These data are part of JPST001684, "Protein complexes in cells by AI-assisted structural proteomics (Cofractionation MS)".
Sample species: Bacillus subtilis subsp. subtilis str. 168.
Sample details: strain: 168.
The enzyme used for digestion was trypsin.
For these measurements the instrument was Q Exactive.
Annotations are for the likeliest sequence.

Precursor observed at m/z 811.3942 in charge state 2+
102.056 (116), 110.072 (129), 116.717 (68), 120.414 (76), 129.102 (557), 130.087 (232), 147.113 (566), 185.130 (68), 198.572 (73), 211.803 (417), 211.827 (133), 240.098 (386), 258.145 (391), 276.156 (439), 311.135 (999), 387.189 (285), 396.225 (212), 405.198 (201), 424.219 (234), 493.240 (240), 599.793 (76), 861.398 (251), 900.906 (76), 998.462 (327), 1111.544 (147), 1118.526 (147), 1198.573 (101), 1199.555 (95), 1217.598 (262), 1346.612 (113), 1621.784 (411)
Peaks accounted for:
147.113 y1 +K
276.156 y2 +E
405.198 y3 +E
861.398 y7
998.462 y8 +H
1111.544 y9 +L
1198.573 y10 +S
599.793 y10^2
240.098 b2 +(pyro)-QQ
311.135 b3 +A
424.219 b4 +L
1118.526 b10
1217.598 b11 +V
1346.612 b12 +E
129.102 y1-H2O
130.087 y1-NH3
258.145 y2-H2O
387.189 y3-H2O
493.240 b5-H2O
396.225 a4
1621.784 precursor
185.130 int(AL)
102.056 imm. E
110.072 imm. H
Rank 1: (pyro)-QQALSLHNENVEEK
Assignment confidence: 99%
PTMs: cyclisation to pyroglutamate on the N-terminus; Formula: C68H108N20O26; Theoretical neutral mass: 1620.7744 Da; Mass error: -0.3 ppm; Protein: Chromosome partition protein Smc (smc, P51834); Residues: 364-377; Protein's organism: Bacillus subtilis; Stretches of unproven order: Q1-Q2, N8-N10